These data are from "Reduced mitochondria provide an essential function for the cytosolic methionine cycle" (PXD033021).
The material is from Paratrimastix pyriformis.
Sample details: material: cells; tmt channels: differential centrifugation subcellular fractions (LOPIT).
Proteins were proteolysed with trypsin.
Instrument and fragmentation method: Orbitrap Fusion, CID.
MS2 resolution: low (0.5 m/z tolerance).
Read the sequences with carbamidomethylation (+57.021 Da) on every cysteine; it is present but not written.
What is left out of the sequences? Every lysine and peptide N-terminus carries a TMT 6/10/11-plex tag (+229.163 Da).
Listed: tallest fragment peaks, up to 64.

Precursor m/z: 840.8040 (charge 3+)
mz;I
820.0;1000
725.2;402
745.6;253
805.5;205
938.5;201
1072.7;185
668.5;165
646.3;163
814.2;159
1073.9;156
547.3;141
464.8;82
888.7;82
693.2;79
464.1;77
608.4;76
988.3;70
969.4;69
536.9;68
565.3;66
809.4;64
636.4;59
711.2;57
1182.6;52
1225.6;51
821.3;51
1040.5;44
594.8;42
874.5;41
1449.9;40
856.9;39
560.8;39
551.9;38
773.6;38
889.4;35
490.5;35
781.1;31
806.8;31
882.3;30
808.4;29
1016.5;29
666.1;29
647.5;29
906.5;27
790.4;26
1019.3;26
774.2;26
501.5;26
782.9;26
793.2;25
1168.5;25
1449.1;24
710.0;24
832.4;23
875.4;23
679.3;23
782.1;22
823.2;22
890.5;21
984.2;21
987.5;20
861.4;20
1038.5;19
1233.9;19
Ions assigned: 490.5 y2, 547.3 y3, 646.3 y4, 745.6 y5, 1072.7 y8, 536.9 y8²⁺, 464.8 b4²⁺, 668.5 b7²⁺, 725.2 b8²⁺, 773.6 b9²⁺, 888.7 b11²⁺, 938.5 b12²⁺, 647.5 y4 iso1, 1073.9 y8 iso1
Peptide: QKPDTCM(ox)IPMVVVGNK [almost certain]
PTMs: oxidation on M7; Formula: C101[13C]12H193N24[15N]3O30S3; Intensity explained: 39%; Bonds covered: 8 of 15; Source protein: Ras-related protein Rap-1 (PAPYR_7758, A0ABQ8UHZ1); Residues: 104-119; Residues whose order the peaks leave open: Q1-D4, T5-M7, M10-V11, N15-K16